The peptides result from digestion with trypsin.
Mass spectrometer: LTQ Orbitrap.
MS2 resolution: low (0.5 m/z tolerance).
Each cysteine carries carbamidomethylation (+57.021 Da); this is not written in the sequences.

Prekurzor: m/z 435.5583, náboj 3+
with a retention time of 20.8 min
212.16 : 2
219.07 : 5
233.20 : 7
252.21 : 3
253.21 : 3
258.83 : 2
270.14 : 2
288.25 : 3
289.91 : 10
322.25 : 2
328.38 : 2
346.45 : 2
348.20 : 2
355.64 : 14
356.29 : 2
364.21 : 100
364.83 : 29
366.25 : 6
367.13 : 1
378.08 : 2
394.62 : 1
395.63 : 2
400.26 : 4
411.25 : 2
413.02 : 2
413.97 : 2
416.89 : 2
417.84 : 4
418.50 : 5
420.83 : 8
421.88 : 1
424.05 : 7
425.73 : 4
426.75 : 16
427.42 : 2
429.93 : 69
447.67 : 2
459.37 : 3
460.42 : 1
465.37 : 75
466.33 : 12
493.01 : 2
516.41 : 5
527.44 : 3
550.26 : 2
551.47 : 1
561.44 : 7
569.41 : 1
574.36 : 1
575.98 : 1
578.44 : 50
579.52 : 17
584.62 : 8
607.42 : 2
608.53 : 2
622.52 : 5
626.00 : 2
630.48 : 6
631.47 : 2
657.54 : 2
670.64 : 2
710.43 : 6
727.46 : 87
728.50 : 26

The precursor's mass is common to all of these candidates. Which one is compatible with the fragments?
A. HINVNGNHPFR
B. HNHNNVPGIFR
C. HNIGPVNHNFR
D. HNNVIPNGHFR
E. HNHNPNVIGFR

D
The b and y ions that match come to 10 for A, 4 for B, 8 for C, 18 for D and 4 for E.

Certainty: high, 99%
Interpreted peaks: y3 = 459.37, y4 = 516.41, y5 = 630.48, y6 = 727.46, y6++ = 364.21, y7++ = 420.83, y9++ = 527.44, y10++ = 584.62, b2 = 252.21, b3 = 366.25, b4 = 465.37, b4++ = 233.20, b5 = 578.44, b5++ = 289.91, b5-NH3 = 561.44, precursor-H2O+++ = 429.93, b3 M+1 = 367.13, y3 M+1 = 460.42, b4 M+1 = 466.33, b5 M+1 = 579.52, y5 M+1 = 631.47, y6 M+1 = 728.50